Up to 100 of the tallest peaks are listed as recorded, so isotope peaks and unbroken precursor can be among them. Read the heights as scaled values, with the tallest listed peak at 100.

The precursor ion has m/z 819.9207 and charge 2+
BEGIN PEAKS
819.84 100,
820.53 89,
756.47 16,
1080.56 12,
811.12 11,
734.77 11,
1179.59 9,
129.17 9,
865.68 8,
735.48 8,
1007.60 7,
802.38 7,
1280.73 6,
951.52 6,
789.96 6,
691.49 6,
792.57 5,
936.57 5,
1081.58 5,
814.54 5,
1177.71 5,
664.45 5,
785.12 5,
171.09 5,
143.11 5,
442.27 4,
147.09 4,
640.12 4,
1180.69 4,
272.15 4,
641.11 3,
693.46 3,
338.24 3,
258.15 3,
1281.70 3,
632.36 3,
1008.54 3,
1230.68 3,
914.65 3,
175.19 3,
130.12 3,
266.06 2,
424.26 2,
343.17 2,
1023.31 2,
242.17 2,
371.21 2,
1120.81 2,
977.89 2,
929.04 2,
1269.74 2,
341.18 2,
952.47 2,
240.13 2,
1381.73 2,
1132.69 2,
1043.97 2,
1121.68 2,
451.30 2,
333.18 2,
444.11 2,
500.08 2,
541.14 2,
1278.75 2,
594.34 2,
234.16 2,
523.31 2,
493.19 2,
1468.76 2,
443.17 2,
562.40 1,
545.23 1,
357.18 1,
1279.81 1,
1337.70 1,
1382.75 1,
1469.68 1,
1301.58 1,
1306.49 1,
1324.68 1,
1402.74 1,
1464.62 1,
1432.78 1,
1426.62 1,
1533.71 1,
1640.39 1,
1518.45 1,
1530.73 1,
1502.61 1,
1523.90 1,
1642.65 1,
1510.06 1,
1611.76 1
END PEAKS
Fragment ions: a(2) = 143.11 | b(2) = 171.09 | y(1) = 175.19 | b(3)-H2O = 240.13 | b(3) = 258.15 | y(2) = 338.24 | b(4)-H2O = 341.18 | b(5)-H2O = 442.27 | b(5)-H2O iso1 = 443.17 | y(3) = 451.30 | y(4)-NH3 = 562.40 | y(11) 2+ = 691.49 | y(5) = 693.46 | y(12) 2+ = 734.77 | prec-H2O 2+ = 811.12 | y(7) = 951.52 | y(7) iso1 = 952.47 | y(8) = 1080.56 | y(8) iso1 = 1081.58 | y(9) = 1179.59 | y(9) iso1 = 1180.69 | y(10) = 1280.73 | y(10) iso1 = 1281.70 | b(12) = 1301.58 | y(11) = 1381.73 | y(11) iso1 = 1382.75 | b(13) = 1464.62 | y(12) = 1468.76 | y(12) iso1 = 1469.68
Peptide call: AVSTTVEEENKLYR (confident, 99%)
Modifications: none
Chemical formula: C70H115N19O26
Matched intensity: 25%
Bonds covered: 10 of 13
Order taken from the database: A1-V2, N10-K11

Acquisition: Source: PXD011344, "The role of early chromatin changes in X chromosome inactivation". Species of origin: Mus musculus. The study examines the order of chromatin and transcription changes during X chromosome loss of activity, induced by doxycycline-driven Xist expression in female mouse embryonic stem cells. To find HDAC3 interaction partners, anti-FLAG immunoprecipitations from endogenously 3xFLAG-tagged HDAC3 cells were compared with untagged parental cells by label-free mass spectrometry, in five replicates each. Conditions of this sample: strain: TX1072 female embryonic stem cell line or derived clone; material: embryonic stem cell nuclear extract; extract: anti-FLAG immunoprecipitation, on-bead digest. The proteins underwent trypsin digestion. These are HCD spectra acquired on Orbitrap Fusion. MS2 resolution: low (0.5 m/z tolerance).